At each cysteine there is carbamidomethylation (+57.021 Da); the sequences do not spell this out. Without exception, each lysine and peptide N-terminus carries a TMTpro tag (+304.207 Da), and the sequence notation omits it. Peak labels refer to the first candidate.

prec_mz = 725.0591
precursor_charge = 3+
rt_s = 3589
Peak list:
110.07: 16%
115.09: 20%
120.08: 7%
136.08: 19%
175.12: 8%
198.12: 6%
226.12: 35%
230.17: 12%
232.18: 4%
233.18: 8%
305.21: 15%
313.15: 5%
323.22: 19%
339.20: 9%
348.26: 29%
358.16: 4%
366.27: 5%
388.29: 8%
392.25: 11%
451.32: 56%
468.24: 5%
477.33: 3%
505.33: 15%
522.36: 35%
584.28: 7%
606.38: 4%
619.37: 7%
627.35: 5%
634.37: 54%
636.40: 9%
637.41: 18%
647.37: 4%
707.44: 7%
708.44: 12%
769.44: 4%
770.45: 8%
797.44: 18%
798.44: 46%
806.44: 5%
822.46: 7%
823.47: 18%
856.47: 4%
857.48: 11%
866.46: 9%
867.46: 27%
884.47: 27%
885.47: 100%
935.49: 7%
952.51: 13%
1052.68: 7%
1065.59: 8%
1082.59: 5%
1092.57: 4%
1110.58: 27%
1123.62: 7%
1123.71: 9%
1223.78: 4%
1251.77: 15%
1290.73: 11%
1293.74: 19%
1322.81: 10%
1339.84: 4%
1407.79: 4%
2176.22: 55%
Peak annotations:
  451.32 y(1) +K
  522.36 y(2) +A
  636.40 y(3) +N
  707.44 y(4) +A
  822.46 y(5) +D
  392.25 b(1) +S
  505.33 b(2) +I
  634.37 b(3) +E
  797.44 b(4) +Y
  884.47 b(5) +S
  619.37 y(3)-NH3
  866.46 b(5)-H2O
  477.33 a(2)
  606.38 a(3)
  769.44 a(4)
  856.47 a(5)
  313.15 internal SPQ
  339.20 internal PQL
  358.16 internal LED
  468.24 internal PQLE
  136.08 Y immonium
  305.21 tag ion
Match: SIEYSPQLEDANAK (almost certain, 99%)
Mods: only the fixed ones
Monoisotopic mass: 2172.1560 Da
Precursor mass error: -0.2 ppm
Backbone bonds with an ion: 10 of 13
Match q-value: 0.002
Protein: Heparan sulfate proteoglycan 2 (Hspg2, F1LTJ5)
Residues whose order the peaks leave open: P6-E9

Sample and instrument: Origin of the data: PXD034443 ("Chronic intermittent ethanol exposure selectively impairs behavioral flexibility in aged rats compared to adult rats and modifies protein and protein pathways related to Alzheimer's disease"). Sample: Rattus norvegicus. The sample: material: hippocampus; time: aged (70 weeks old at start); tmt mix: ethanol gavage and water gavage rats; fraction: 19. Digestion protease: trypsin. Spectrometer: Q Exactive HF.